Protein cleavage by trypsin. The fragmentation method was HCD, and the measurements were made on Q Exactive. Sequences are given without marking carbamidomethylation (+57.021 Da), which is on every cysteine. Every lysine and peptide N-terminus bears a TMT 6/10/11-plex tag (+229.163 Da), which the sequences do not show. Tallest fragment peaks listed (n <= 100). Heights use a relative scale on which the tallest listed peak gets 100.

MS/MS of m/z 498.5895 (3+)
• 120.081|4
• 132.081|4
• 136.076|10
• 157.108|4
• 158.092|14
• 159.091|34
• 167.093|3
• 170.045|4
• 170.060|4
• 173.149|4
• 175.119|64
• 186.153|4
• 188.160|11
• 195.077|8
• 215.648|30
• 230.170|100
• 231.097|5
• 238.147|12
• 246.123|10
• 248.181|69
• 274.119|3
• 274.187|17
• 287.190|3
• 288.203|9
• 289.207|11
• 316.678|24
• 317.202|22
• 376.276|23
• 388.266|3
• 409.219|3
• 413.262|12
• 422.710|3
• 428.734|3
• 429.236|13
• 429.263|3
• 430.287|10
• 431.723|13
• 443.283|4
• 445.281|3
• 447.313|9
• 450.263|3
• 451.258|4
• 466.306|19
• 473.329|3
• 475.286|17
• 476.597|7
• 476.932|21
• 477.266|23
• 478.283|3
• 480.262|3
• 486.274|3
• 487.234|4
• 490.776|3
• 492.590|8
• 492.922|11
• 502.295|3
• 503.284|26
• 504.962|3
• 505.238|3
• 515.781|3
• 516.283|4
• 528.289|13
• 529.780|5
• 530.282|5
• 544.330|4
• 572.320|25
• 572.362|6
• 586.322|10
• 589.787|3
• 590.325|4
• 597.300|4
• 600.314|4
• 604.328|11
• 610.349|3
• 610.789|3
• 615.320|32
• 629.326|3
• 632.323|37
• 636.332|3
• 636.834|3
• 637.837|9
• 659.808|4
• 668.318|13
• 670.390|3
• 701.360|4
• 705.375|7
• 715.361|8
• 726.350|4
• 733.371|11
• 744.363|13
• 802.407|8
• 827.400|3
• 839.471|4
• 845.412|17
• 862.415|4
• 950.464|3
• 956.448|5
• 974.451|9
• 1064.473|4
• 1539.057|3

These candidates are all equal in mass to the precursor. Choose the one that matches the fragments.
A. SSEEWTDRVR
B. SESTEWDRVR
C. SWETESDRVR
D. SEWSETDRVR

The answer is C.

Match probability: 99%
Marked peaks: y1-H2O (157.108); y1-NH3 (158.092); Imm-W (159.091); y1 (175.119); y3++ (215.648); intact tag (230.170); int. ET (231.097); y2 (274.187); a1 (289.207); y5++ (316.678); b1 (317.202); y3-NH3 (413.262); y3 (430.287); y7++ (431.723); a2 (475.286); y8-H2O++ (487.234); prec-H2O+++ (492.590); prec-H2O+++ 13C (492.922); b2 (503.284); y4-NH3 (528.289); a3 (604.328); b8++ (610.789); y5-NH3 (615.320); b3 (632.323); a4 (705.375); b4-H2O (715.361); b4 (733.371); y6-NH3 (744.363); y7-NH3 (845.412); b5 (862.415); y8-NH3 (974.451); b7 (1064.473)